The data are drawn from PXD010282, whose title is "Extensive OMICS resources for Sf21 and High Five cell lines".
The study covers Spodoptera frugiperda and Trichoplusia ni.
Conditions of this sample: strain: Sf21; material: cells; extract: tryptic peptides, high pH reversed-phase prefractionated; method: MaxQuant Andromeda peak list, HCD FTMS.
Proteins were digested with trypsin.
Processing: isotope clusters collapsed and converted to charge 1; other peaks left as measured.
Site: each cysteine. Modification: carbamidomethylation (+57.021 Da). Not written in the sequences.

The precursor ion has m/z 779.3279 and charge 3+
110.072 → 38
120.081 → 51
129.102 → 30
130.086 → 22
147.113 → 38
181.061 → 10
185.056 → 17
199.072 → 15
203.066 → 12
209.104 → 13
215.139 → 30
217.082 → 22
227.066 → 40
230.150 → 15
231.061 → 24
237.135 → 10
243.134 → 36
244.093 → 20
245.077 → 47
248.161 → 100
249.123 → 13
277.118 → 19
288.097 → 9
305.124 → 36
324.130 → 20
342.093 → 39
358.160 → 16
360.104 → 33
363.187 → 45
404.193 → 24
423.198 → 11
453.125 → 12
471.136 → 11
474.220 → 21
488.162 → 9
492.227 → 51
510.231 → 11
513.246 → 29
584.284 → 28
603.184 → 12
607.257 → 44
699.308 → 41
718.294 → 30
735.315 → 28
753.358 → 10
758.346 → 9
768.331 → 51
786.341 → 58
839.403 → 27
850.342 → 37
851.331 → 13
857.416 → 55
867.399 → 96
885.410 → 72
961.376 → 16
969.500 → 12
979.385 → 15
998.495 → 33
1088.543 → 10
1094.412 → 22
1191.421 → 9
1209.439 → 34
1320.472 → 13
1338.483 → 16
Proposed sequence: FEVHADSVLEDDEDQDEDTK (99%)
Elemental formula: C96H142N24O44
Calculated monoisotopic mass: 2334.9612 Da
Precursor error: +0.3 ppm
Explained intensity: 89%
Bonds covered: 17 of 19
Protein: Signal recognition particle subunit SRP68 (LOC118264235, A0A2H1WXZ3)
Position in protein: 486-505
Taxon: Spodoptera frugiperda
Fragment ions: {"imm H": 110.072, "imm F": 120.081, "y1-H2O": 129.102, "y1-NH3": 130.086, "y1": 147.113, "DS-H2O internal": 185.056, "DT-H2O internal": 199.072, "DS internal": 203.066, "HA internal": 209.104, "LE-CO internal": 215.139, "DT internal": 217.082, "ED-H2O internal": 227.066, "y2-H2O": 230.150, "DD internal": 231.061, "VH internal": 237.135, "LE internal": 243.134, "DQ internal": 244.093, "ED internal": 245.077, "y2": 248.161, "a2": 249.123, "b2": 277.118, "HAD internal": 324.130, "EDD-H2O internal": 342.093, "LED internal": 358.160, "EDD internal": 360.104, "y3": 363.187, "VHAD internal": 423.198, "y4-H2O": 474.220, "DEDQ internal": 488.162, "y4": 492.227, "b4": 513.246, "b5": 584.284, "y5": 607.257, "b6": 699.308, "y6-NH3": 718.294, "y6": 735.315, "a7": 758.346, "b7-H2O": 768.331, "b7": 786.341, "y7": 850.342, "a8": 857.416, "b8-H2O": 867.399, "b8": 885.410, "y8-H2O": 961.376, "y8": 979.385, "b9": 998.495, "y9": 1094.412, "y10-H2O": 1191.421, "y10": 1209.439, "y11-H2O": 1320.472, "y11": 1338.483}